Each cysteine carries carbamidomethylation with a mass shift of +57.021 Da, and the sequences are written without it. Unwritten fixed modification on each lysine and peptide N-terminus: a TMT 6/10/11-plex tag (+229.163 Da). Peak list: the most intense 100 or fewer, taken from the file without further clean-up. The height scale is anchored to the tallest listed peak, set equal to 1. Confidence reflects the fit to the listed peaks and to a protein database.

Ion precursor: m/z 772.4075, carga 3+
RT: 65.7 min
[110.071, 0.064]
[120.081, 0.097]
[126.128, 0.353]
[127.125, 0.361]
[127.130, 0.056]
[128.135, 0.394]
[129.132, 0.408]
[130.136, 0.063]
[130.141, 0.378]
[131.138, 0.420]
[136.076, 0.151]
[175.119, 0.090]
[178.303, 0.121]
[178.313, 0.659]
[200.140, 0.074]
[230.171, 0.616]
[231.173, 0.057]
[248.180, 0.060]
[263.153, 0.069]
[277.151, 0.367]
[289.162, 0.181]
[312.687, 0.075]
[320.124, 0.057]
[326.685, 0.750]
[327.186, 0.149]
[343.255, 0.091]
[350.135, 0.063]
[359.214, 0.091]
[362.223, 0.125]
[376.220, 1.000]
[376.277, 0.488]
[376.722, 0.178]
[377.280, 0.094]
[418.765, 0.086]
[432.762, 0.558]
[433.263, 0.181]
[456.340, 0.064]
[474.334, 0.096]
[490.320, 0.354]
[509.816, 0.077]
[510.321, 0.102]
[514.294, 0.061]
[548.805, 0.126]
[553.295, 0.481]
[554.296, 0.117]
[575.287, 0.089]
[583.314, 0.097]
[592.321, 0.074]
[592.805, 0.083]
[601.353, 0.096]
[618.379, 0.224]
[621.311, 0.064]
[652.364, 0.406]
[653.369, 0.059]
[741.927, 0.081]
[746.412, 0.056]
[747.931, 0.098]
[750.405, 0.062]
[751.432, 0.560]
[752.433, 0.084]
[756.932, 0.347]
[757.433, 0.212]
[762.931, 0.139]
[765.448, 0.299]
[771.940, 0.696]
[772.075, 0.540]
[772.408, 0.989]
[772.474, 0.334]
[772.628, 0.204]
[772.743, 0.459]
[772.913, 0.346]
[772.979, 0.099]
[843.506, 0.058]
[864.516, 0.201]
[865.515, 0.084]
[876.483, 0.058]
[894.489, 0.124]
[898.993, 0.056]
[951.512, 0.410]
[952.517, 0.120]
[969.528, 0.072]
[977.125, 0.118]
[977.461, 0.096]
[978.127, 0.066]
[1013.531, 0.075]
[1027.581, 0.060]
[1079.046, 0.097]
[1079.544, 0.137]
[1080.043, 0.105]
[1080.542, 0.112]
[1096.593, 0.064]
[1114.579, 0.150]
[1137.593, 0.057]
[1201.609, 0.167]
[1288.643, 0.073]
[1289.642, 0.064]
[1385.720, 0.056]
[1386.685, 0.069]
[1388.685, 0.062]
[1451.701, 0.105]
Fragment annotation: [(110.071, "imm. H"), (120.081, "imm. F"), (126.128, "reporter ion"), (127.125, "reporter ion"), (127.130, "reporter ion"), (128.135, "reporter ion"), (129.132, "reporter ion"), (130.136, "reporter ion"), (130.141, "reporter ion"), (131.138, "reporter ion"), (136.076, "imm. Y"), (230.171, "whole tag"), (231.173, "whole tag 13C"), (277.151, "b3++"), (326.685, "b4++"), (327.186, "b4++ 13C"), (350.135, "int. YGE"), (359.214, "b1"), (376.220, "b5++"), (376.277, "y1"), (376.722, "b5++ 13C"), (377.280, "y1 13C"), (432.762, "b6++"), (433.263, "b6++ 13C"), (490.320, "y2"), (514.294, "b7++"), (548.805, "b8-H2O++"), (553.295, "b3"), (554.296, "b3 13C"), (592.321, "b9-H2O++"), (601.353, "y3-NH3"), (618.379, "y3"), (652.364, "b4"), (653.369, "b4 13C"), (751.432, "b5"), (752.433, "b5 13C"), (765.448, "y4"), (772.408, "parent+++"), (772.743, "parent+++ 13C"), (864.516, "b6"), (865.515, "b6 13C"), (876.483, "y5-H2O"), (894.489, "y5"), (951.512, "y6"), (952.517, "y6 13C"), (1027.581, "b7"), (1096.593, "b8-H2O"), (1114.579, "y7"), (1201.609, "y8"), (1288.643, "y9"), (1289.642, "y9 13C"), (1451.701, "y10")]
Candidate peptides:
  EGHVVIYSSYGEFQNK (confidence 99%)
Chemical formula: C100[13C]8H161N23[15N]2O31; Monoisotopic mass: 2314.1999 Da; Error: +0.3 ppm; Matched intensity: 66%; Bond coverage: 14 of 15; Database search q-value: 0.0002; Measured neutral mass: 2314.201 Da; Residues whose order the peaks leave open: G2-H3

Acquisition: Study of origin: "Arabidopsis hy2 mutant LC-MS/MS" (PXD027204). Material from Arabidopsis thaliana was analysed. The sample: strain: Col-4; material: seedlings; genotype: wild type; medium: half-strength Murashige and Skoog, 1% sucrose, agar; fraction: 5. Enzyme: trypsin. Note that the data were acquired on Orbitrap Fusion Lumos with HCD fragmentation.